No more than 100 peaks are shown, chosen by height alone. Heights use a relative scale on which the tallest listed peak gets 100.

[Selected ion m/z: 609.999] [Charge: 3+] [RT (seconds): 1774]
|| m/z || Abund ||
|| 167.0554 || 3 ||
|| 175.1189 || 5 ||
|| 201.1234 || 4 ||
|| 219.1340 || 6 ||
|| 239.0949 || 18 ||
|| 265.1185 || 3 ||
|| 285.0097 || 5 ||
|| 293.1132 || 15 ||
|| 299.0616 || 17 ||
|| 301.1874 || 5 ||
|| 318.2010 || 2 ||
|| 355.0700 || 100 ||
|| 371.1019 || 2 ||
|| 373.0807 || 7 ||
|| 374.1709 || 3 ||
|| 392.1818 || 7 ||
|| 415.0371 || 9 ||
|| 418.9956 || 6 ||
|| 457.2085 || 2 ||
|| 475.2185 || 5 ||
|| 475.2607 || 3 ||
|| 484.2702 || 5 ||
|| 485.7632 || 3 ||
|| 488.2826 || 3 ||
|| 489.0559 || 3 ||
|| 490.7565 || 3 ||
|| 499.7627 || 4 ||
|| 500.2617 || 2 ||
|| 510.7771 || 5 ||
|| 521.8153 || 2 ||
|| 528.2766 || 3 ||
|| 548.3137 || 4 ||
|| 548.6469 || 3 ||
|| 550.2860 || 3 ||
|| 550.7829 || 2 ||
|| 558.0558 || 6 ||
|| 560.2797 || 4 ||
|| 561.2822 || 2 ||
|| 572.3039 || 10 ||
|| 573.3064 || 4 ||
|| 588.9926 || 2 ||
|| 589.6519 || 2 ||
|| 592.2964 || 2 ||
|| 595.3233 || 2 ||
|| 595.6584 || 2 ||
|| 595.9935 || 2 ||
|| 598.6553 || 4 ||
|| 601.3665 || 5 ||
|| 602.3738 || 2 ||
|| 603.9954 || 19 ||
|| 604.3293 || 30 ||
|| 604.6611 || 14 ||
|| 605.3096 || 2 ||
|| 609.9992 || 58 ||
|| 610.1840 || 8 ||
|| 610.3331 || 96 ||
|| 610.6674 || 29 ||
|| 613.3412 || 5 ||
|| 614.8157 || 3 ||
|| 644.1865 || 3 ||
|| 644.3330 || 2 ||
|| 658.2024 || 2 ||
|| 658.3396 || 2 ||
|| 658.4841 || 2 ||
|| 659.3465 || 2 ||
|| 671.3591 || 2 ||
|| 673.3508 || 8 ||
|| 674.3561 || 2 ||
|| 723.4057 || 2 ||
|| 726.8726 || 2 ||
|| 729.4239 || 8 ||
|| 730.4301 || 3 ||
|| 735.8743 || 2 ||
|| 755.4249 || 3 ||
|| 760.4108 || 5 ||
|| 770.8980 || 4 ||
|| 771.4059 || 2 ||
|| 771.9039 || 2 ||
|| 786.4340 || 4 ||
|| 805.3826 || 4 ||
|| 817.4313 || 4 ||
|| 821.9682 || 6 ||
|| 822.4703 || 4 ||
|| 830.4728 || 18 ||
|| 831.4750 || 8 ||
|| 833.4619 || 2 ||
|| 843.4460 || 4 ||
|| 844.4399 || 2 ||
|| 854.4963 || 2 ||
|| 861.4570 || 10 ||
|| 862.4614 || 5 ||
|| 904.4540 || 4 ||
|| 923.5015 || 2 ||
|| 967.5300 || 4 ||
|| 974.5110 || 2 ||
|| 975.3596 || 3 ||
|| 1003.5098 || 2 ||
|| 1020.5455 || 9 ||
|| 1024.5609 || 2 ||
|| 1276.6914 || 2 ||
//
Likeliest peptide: RNTIQFTHTQIEAIR - very strong
Elemental formula: C79H130N26O24
Calculated monoisotopic mass: 1826.9751 Da
Intensity explained: 50%
Cleavages seen: 9 of 14
Protein match: RNA helicase aquarius (AQR, O60306)
Precursor neutral mass: 1826.975 Da
Stretches of unproven order: R1-Q5, E12-A13
Fragment annotation:
| m/z | ion |
|---|---|
| 175.1189 | y1 |
| 488.2826 | y4 |
| 601.3665 | y5 |
| 301.1874 | y5^2 |
| 729.4239 | y6 |
| 830.4728 | y7 |
| 967.5300 | y8 |
| 484.2702 | y8^2 |
| 613.3412 | b5 |
| 760.4108 | b6 |
| 861.4570 | b7 |
| 499.7627 | b8^2 |
| 550.2860 | b9^2 |
| 770.8980 | b13^2 |
| 475.2607 | y8-18^2 |
| 843.4460 | b7-18 |
| 490.7565 | b8-18^2 |
| 605.3096 | b10-18^2 |
| 726.8726 | b12-17^2 |
| 833.4619 | a7 |
| 603.9954 | prec-18^3 |
| 604.3293 | prec-17^3 |
| 609.9992 | prec^3 |
| 500.2617 | b8^2+i |
| 550.7829 | b9^2+i |
| 602.3738 | y5+i |
| 604.6611 | prec-17^3+i |
| 610.3331 | prec^3+i |
| 610.6674 | prec^3+2i |
| 730.4301 | y6+i |
| 771.4059 | b13^2+i |
| 771.9039 | b13^2+2i |
| 831.4750 | y7+i |
| 862.4614 | b7+i |

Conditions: Taxon: Homo sapiens. Sample details: strain: JVM2; material: nuclear protein extract; genotype: BioID2 only (control); treatment: doxycycline 0.1 ug/mL and biotin 50 uM; time: 24 h; extract: streptavidin pull-down of biotinylated proteins. Protein cleavage by trypsin. Acquisition details: instrument Orbitrap Fusion Lumos, fragmentation HCD.